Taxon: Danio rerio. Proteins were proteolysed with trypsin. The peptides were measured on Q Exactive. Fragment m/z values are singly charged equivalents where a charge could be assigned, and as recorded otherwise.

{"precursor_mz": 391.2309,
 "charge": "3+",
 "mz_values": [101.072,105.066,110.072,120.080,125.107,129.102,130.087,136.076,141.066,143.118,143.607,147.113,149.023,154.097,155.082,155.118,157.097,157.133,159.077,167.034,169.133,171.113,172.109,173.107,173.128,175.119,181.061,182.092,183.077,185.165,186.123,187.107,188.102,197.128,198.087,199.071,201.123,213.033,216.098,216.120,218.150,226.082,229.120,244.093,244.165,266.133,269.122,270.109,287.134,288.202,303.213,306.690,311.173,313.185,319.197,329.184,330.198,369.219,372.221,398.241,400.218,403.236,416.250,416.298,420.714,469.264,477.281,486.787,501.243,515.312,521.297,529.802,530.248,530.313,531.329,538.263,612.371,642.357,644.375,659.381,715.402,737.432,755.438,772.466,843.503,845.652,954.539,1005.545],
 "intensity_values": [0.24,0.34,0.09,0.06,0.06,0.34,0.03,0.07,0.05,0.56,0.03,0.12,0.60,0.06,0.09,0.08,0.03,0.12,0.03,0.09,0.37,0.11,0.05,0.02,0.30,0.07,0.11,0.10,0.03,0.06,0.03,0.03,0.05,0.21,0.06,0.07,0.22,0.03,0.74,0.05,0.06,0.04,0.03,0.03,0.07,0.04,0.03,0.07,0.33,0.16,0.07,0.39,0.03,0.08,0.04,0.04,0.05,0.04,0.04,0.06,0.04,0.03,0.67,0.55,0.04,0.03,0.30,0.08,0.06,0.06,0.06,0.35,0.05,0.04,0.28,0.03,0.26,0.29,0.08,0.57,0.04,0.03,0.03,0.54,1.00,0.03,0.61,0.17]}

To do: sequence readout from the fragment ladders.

Precursor (3+) at m/z 391.2309: neutral mass 1170.671 Da.

The y series goes from the C-terminus, and its starting value is water plus a proton (19.018):
y1 147.113: +128.095 = K
y2 303.213: +156.100 = R
y3 416.298: +113.085 = L/I
y4 531.329: +115.031 = D
y5 659.381: +128.052 = Q
y6 772.466: +113.085 = L/I
y7 843.503: +71.037 = A
Final y -> MH+: 328.18 = a gap, left open

Starting from a proton (1.007), the b series reads from the N-terminus:
b2 201.123: +200.116 = possibly L/I + S, or T + V (order not shown)
b3 329.184: +128.061 = Q
b4 400.218: +71.034 = A

From these steps alone: [200.116]QALQDLRK. Leu and Ile weigh the same, so both are written L.

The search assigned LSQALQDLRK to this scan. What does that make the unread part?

200.116: LS, 200.116 by calculation
Total: 1170.672 Da calculated, 1170.671 Da from the precursor.

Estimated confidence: very strong, 99%
Annotated peaks:
ion	m/z
Imm-Q	101.072
y1-H2O	129.102
y1-NH3	130.087
y1	147.113
a2	173.128
b2	201.123
int SQA-H2O	269.122
int SQA	287.134
y2	303.213
b3-H2O	311.173
int QAL	313.185
b3	329.184
y5++	330.198
a4	372.221
b4	400.218
y3	416.298
y8-H2O++	477.281
y9++	529.802
y4	531.329
y5-NH3	642.357
y5	659.381
y6-NH3	755.438
y6	772.466
y7	843.503
y8-NH3	954.539